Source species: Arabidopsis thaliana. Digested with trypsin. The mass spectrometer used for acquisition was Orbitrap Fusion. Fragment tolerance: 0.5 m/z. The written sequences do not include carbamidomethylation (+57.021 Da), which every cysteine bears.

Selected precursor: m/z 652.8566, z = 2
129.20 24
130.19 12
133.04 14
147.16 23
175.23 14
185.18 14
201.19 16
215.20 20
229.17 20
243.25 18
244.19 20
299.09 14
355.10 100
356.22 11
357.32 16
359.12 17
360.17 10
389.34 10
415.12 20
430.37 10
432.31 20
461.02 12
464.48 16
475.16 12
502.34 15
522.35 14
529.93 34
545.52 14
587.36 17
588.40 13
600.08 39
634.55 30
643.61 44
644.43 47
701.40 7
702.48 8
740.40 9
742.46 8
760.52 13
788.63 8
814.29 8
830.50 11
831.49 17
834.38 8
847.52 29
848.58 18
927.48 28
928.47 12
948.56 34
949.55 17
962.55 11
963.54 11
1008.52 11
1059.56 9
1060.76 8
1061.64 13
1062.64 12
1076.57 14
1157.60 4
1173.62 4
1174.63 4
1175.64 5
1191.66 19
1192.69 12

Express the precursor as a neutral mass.
It comes to 1303.699 Da, via (m/z − 1.00728) × 2.

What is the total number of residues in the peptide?
It contains 12 residues.

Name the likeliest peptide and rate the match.
1) IDQTSNTLTLAK [0.99]

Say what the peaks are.
129.20 -> y1-H2O, 147.16 -> y1, 201.19 -> a2 or y2-NH3, 229.17 -> b2, 357.32 -> b3, 432.31 -> y4, 529.93 -> y10-H2O^2, 545.52 -> y5, 643.61 -> precursor-H2O^2, 742.46 -> y7-H2O or b7-H2O, 760.52 -> y7, 830.50 -> y8-NH3, 847.52 -> y8, 848.58 -> y8 isotope, 948.56 -> y9, 949.55 -> y9 isotope, 1059.56 -> y10-NH3 or a10, 1076.57 -> y10, 1173.62 -> y11-H2O, 1174.63 -> y11-NH3, 1191.66 -> y11, 1192.69 -> y11 isotope

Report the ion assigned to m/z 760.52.
Peak at m/z 760.52, assigned y7: the last 7 residues (NTLTLAK), charge 1+.